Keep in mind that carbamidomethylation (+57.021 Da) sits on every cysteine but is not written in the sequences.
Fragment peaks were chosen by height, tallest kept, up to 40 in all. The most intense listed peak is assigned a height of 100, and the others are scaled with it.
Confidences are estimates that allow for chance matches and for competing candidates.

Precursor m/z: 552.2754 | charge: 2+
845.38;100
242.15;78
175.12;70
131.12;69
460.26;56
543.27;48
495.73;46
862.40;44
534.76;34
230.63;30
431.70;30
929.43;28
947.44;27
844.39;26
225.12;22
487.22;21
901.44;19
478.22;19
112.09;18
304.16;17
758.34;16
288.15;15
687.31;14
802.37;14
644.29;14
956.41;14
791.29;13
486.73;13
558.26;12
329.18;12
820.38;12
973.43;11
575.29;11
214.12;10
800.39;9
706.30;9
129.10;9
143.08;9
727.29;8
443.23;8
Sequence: LQSAEDRER, 0.99
Molecular formula: C43H74N16O18
Monoisotopic mass: 1102.5367 Da
Mass error: -0.4 ppm
Explained intensity: 73%
Order taken from the database: A4-E5
Annotated peaks: imm R-17 112.09 | y(1) 175.12 | b(2)-17 225.12 | b(2) 242.15 | y(4)^2 288.15 | y(2) 304.16 | b(3) 329.18 | y(7)^2 431.70 | y(3)-17 443.23 | y(3) 460.26 | y(8)-18^2 486.73 | y(8)-17^2 487.22 | y(8)^2 495.73 | precursor-18^2 543.27 | y(4)-17 558.26 | y(4) 575.29 | b(6) 644.29 | y(5)-17 687.31 | y(6)-17 758.34 | b(7) 800.39 | y(7)-18 844.39 | y(7)-17 845.38 | y(7) 862.40 | a(8) 901.44 | b(8) 929.43 | y(8)-17 973.43

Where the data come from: Proteins were subjected to digestion with trypsin. Fragment spectra were generated by HCD and measured on Orbitrap Exploris 480.